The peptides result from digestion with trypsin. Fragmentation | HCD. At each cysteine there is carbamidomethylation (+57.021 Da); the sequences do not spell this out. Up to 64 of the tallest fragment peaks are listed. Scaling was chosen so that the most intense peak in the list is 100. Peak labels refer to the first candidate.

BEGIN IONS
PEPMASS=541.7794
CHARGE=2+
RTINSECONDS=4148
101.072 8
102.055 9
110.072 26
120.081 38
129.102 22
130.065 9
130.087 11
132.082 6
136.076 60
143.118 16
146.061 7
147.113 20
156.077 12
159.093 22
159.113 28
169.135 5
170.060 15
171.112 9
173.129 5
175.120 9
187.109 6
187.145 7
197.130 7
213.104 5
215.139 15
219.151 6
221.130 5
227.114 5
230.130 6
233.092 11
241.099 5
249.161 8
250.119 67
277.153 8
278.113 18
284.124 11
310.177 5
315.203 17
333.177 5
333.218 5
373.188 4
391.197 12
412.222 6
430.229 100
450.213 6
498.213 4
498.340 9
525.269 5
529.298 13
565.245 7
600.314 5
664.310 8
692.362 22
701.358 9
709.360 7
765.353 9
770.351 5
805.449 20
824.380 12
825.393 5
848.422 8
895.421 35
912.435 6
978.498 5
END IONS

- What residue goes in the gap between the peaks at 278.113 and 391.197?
  With a residue mass of 113.084, leucine or isoleucine (L/I) matches the gap of 113.084.

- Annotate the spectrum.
  - 102.06: immonium E
- 129.10: y1-18
- 130.09: y1-17
- 136.08: immonium Y
- 147.11: y1
- 169.14: int. VP-28
- 197.13: int. VP
- 249.16: int. YI-28
- 250.12: a2
- 277.15: int. YI
- 278.11: b2
- 284.12: int. PGE
- 333.18: y3
- 373.19: b3-18
- 391.20: b3
- 412.22: y4-18
- 430.23: y4
- 529.30: y5
- 692.36: y6
- 805.45: y7

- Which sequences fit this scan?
  1. NYIYVPGEK - almost certain

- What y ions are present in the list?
  y1, y3, y4, y5, y6 and y7.

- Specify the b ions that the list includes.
  b2 and b3.

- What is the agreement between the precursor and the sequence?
  Theoretical m/z = 541.7795, thus error = -0.2 ppm.